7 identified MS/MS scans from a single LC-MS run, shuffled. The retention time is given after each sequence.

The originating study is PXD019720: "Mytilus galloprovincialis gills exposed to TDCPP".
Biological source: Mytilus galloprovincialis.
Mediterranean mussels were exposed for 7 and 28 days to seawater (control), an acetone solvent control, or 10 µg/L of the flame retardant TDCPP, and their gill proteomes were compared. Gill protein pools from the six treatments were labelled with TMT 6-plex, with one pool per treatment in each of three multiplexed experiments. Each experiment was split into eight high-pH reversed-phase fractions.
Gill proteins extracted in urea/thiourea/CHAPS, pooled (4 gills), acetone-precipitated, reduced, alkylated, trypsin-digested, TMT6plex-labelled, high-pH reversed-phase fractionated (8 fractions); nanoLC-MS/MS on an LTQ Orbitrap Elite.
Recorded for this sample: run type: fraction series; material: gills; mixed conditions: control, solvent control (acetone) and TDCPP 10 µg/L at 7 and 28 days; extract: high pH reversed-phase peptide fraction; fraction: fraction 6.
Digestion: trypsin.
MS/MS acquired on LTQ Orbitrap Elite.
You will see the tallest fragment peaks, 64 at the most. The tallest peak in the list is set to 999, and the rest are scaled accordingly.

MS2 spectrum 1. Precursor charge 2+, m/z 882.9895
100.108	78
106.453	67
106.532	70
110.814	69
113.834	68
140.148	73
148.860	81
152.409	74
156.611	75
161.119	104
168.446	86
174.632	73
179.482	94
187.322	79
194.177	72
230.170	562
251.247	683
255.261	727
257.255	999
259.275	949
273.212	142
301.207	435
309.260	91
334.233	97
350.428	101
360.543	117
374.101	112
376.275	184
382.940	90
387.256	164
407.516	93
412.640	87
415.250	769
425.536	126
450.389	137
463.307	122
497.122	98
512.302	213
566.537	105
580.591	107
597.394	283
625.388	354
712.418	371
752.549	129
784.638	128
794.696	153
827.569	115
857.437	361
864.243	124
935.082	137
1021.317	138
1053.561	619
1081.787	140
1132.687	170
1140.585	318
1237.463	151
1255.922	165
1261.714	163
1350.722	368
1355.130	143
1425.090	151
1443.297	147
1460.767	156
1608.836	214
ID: [TMT6plex]-ANPLSPVYC[Carbamidomethyl]ASK[TMT6plex]
Est. probability: 99%
Also possible: n/a
Fragment ions:
- y1+, 376.28
- y2+, 463.31
- y5+, 857.44
- y7+, 1053.56
- y8+, 1140.59
- y10+, 1350.72
- b1+, 301.21
- b2+, 415.25
- b3+, 512.30
- b4+, 625.39
- b5+, 712.42
- a1+, 273.21
- a2+, 387.26
- a4+, 597.39
- tag ion, 230.17
Recorded at 116.1 min

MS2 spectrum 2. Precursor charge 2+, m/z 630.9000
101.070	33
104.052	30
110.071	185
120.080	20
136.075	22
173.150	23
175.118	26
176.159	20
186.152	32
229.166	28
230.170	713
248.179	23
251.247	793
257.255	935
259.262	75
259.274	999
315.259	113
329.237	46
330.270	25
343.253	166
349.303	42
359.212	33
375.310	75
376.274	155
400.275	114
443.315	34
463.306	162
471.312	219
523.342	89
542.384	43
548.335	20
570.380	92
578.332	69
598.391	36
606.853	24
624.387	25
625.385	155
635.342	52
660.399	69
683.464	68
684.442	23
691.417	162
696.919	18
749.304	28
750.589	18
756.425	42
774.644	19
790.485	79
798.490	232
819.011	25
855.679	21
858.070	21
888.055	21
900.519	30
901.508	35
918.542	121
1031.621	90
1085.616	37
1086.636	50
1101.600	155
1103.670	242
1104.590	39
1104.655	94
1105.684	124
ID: [TMT6plex]-LQVLDSK[TMT6plex]
Est. probability: 99%
Also possible: n/a
Fragment ions:
- y1+, 376.27
- y2+, 463.31
- y3+, 578.33
- y4+, 691.42
- y5+, 790.49
- y6+, 918.54
- b1+, 343.25
- b2+, 471.31
- b3+, 570.38
- b4+, 683.46
- b5+, 798.49
- a1+, 315.26
- a2+, 443.32
- a3+, 542.38
- Q immonium, 101.07
- tag ion, 230.17
Recorded at 114.6 min

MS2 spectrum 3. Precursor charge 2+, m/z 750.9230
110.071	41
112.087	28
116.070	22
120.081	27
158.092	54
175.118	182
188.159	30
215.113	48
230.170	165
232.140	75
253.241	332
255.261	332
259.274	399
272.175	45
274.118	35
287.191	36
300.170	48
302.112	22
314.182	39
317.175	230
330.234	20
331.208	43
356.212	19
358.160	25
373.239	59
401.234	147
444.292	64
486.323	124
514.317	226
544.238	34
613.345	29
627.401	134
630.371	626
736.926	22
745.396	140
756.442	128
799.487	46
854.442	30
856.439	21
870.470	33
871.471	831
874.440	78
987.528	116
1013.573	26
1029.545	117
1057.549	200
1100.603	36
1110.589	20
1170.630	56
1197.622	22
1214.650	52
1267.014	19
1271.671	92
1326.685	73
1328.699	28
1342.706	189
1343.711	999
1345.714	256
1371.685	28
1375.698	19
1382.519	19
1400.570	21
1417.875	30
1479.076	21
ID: [TMT6plex]-GNILEDWLVGR
Est. probability: 99%
Also possible: n/a
Fragment ions:
- y1+, 175.12
- y2+, 232.14
- y3+, 331.21
- y4+, 444.29
- y5+, 630.37
- y6+, 745.40
- y7+, 874.44
- y8+, 987.53
- y9+, 1100.60
- y10+, 1214.65
- b1+, 287.19
- b2+, 401.23
- b3+, 514.32
- b4+, 627.40
- b5+, 756.44
- b6+, 871.47
- b7+, 1057.55
- b8+, 1170.63
- y1-NH3+, 158.09
- y2-NH3+, 215.11
- y3-NH3+, 314.18
- y5-NH3+, 613.35
- y10-NH3+, 1197.62
- b6-NH3+, 854.44
- a2+, 373.24
- a3+, 486.32
- internal-WL-CO, 272.18
- internal-DW-CO, 274.12
- internal-WL, 300.17
- internal-DW, 302.11
- internal-LED, 358.16
- internal-LEDW, 544.24
- R-NH3 immonium, 112.09
- tag ion, 230.17
Recorded at 192.6 min

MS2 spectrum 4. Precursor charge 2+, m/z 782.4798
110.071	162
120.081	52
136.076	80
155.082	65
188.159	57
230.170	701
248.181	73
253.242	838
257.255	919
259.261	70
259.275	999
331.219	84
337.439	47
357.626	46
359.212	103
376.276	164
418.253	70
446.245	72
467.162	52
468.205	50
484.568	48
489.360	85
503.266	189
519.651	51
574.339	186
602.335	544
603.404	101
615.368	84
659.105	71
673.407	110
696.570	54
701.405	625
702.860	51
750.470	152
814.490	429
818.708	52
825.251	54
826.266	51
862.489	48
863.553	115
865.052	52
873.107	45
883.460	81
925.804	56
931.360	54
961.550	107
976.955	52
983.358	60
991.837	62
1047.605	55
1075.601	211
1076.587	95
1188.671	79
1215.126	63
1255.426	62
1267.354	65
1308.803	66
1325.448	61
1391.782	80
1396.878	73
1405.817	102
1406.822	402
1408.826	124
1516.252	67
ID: [TMT6plex]-ESGVVIFNLK[TMT6plex]
Est. probability: 99%
Also possible: n/a
Fragment ions:
- y1+, 376.28
- y2+, 489.36
- y3+, 603.40
- y4+, 750.47
- y5+, 863.55
- b1+, 359.21
- b2+, 446.25
- b3+, 503.27
- b4+, 602.34
- b5+, 701.41
- b6+, 814.49
- b7+, 961.55
- b8+, 1075.60
- b9+, 1188.67
- a1+, 331.22
- a2+, 418.25
- a4+, 574.34
- a5+, 673.41
- a8+, 1047.61
- F immonium, 120.08
- tag ion, 230.17
Recorded at 153.5 min

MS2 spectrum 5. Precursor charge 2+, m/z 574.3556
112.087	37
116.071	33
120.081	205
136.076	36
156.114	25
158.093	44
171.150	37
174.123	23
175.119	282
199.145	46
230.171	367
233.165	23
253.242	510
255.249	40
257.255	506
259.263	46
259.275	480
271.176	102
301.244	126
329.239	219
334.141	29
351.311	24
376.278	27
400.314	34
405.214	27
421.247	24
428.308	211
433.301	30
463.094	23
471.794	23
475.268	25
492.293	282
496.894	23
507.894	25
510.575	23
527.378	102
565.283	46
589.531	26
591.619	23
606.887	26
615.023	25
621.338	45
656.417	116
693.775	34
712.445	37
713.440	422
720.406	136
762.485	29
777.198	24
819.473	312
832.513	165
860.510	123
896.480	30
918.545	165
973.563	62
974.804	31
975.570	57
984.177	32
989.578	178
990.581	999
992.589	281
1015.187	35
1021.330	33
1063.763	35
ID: [TMT6plex]-VVVEGFLR
Est. probability: 99%
Also possible: n/a
Fragment ions:
- y1+, 175.12
- y4+, 492.29
- y5+, 621.34
- y6+, 720.41
- y7+, 819.47
- b1+, 329.24
- b2+, 428.31
- b3+, 527.38
- b4+, 656.42
- b5+, 713.44
- b6+, 860.51
- y1-NH3+, 158.09
- y2-NH3+, 271.18
- y4-NH3+, 475.27
- a1+, 301.24
- a2+, 400.31
- a6+, 832.51
- internal-EGF, 334.14
- R-NH3 immonium, 112.09
- F immonium, 120.08
- tag ion, 230.17
Recorded at 136.3 min

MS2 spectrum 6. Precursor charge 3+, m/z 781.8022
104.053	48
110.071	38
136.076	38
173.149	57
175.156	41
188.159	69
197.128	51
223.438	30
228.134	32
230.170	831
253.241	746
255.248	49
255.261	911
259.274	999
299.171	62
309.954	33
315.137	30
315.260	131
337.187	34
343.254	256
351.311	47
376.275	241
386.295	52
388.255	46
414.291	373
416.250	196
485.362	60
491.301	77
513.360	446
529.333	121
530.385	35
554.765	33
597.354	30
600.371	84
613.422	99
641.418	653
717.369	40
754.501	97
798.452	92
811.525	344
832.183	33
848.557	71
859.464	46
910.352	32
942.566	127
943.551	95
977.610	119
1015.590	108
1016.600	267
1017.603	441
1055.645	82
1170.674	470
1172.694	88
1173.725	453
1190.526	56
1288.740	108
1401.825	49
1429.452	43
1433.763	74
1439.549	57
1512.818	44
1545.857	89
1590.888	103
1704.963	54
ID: [TMT6plex]-LAVQLGMLDPVEK[TMT6plex]DK[TMT6plex]
Est. probability: 99%
Also possible: n/a
Fragment ions:
- y1+, 376.28
- y2+, 491.30
- y3+, 848.56
- y4+, 977.61
- y6+, 1173.73
- y7+, 1288.74
- y8+, 1401.83
- b1+, 343.25
- b2+, 414.29
- b3+, 513.36
- b4+, 641.42
- b5+, 754.50
- b6+, 811.53
- b7+, 942.57
- b8+, 1055.65
- b9+, 1170.67
- a1+, 315.26
- a2+, 386.30
- a3+, 485.36
- a4+, 613.42
- internal-AVQ, 299.17
- internal-PVEK[TMT6plex]D, 798.45
- M immonium, 104.05
- tag ion, 230.17
Recorded at 162.5 min

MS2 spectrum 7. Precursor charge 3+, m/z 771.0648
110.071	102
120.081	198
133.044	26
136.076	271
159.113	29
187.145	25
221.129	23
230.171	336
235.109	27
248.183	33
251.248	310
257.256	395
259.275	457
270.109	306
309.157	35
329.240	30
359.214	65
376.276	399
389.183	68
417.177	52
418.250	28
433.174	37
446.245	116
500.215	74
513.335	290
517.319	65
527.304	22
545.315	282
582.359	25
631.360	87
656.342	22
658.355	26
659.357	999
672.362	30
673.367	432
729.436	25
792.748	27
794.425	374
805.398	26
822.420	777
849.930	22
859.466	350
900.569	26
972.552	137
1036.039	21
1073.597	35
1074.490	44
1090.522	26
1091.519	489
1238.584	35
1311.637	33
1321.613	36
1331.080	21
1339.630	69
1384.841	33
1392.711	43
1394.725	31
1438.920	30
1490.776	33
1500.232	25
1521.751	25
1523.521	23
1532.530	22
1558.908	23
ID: [TMT6plex]-ESVNYPGDFTLSVC[Carbamidomethyl]HK[TMT6plex]
Est. probability: 99%
Also possible: n/a
Fragment ions:
- y1+, 376.28
- y2+, 513.34
- y3+, 673.37
- y5+, 859.47
- y6+, 972.55
- y7+, 1073.60
- y10+, 1392.71
- b1+, 359.21
- b2+, 446.25
- b3+, 545.32
- b4+, 659.36
- b5+, 822.42
- b8+, 1091.52
- b9+, 1238.58
- b10+, 1339.63
- y3-NH3+, 656.34
- b3-H2O+, 527.30
- b5-NH3+, 805.40
- b8-NH3+, 1074.49
- b10-H2O+, 1321.61
- b12-H2O+, 1521.75
- a2+, 418.25
- a3+, 517.32
- a4+, 631.36
- a5+, 794.43
- a10+, 1311.64
- internal-PGD, 270.11
- internal-PGDF, 417.18
- internal-YPGD, 433.17
- H immonium, 110.07
- F immonium, 120.08
- C(cam) immonium, 133.04
- Y immonium, 136.08
- tag ion, 230.17
Recorded at 129.2 min